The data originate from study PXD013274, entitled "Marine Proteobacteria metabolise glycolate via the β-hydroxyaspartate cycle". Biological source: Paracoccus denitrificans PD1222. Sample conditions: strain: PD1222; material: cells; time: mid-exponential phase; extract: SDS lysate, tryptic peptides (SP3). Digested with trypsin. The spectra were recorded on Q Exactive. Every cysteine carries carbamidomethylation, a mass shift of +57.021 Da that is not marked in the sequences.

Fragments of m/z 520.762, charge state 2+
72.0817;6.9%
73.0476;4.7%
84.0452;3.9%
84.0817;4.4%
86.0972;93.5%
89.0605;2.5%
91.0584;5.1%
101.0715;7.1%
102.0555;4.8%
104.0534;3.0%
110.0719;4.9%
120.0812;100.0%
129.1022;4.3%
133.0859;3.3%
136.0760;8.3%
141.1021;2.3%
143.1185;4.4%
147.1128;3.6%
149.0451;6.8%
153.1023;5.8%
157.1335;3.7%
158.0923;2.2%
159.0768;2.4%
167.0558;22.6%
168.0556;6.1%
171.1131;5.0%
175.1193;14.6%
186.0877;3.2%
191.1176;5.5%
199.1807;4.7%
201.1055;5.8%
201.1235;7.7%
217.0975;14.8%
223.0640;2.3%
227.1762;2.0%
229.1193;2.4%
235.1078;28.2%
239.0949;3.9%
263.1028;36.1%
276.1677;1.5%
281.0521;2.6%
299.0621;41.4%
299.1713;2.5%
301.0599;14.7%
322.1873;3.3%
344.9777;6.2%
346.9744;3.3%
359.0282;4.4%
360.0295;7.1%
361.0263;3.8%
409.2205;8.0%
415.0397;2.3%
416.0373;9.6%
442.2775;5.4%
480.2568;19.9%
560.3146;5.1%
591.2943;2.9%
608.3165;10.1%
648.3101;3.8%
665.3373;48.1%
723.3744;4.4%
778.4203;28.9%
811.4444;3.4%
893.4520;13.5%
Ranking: {"FDLGQASFR": "99%"}
Modifications: none; Formula: C47H69N13O14; Calculated monoisotopic mass: 1039.5087 Da; Matched intensity: 64%; Cleavages seen: 8 of 8; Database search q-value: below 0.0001; Species: Paracoccus denitrificans; Order not fixed by the main ion series: none
Fragment matches: 175.1193 (y1), 322.1873 (y2), 409.2205 (y3), 480.2568 (y4), 608.3165 (y5), 665.3373 (y6), 778.4203 (y7), 893.4520 (y8), 263.1028 (b2), 158.0923 (y1-NH3), 591.2943 (y5-NH3), 648.3101 (y6-NH3), 235.1078 (a2), 143.1185 (int(LG-CO)), 159.0768 (int(AS)), 171.1131 (int(LG)), 186.0877 (int(GQ)), 201.1235 (int(DL-CO)), 229.1193 (int(DL)), 299.1713 (int(LGQ)), 84.0452 (imm Q-NH3), 86.0972 (imm L/I), 101.0715 (imm Q), 120.0812 (imm F)